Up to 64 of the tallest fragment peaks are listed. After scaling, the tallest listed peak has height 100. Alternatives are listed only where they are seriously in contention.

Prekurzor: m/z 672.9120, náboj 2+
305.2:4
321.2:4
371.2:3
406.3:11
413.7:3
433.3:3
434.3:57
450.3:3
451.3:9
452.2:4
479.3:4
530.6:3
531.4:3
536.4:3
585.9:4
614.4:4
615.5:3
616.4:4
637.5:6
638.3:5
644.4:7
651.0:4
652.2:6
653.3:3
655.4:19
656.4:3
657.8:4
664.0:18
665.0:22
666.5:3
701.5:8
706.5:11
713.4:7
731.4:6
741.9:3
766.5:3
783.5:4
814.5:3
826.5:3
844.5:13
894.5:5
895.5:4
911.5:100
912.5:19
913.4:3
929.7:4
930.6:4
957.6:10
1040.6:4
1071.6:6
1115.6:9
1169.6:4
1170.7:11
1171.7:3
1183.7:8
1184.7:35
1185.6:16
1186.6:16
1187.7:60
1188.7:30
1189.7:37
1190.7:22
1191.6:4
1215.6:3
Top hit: [+304.2071]-EPLSLINVR [very high, 99%]
Modified residues: a TMTpro tag on the N-terminus; Elemental formula: C54[13C]7H106N14[15N]2O17; Mass error: -0.2 ppm; Matched intensity: 42%; Bond coverage: 8 of 8; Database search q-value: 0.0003; Protein: Serine/threonine-protein phosphatase PGAM5, mitochondrial (PGAM5, Q96HS1); Residues: 66-74; Protein's organism: Homo sapiens; Precursor neutral mass: 1343.809 Da; Order taken from the database: none
Fragment matches: 371.2 y3-NH3 | 406.3 a1 | 434.3 b1 | 614.4 y5 | 616.4 a3 | 644.4 b3 | 664.0 parent-H2O^2 | 701.5 y6 | 713.4 b4-H2O | 731.4 b4 | 814.5 y7 | 826.5 b5-H2O | 844.5 b5 | 894.5 y8-NH3 | 911.5 y8 | 912.5 y8 13C | 957.6 b6 | 1071.6 b7 | 1170.7 b8 | 1171.7 b8 13C

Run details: The sample derives from Homo sapiens. Experimental condition: strain: HEK293; material: streptavidin pulldown of cell lysate; extract: biotinylated proteins (BASU proximity labelling, streptavidin enrichment); mixed conditions: ZIKV sfRNA-BoxB or control RNA motif, Zika virus or mock infection. Digestion of the proteins employed trypsin. Spectra were recorded on Q Exactive HF using CID fragmentation. Fragment tolerance: 0.5 m/z.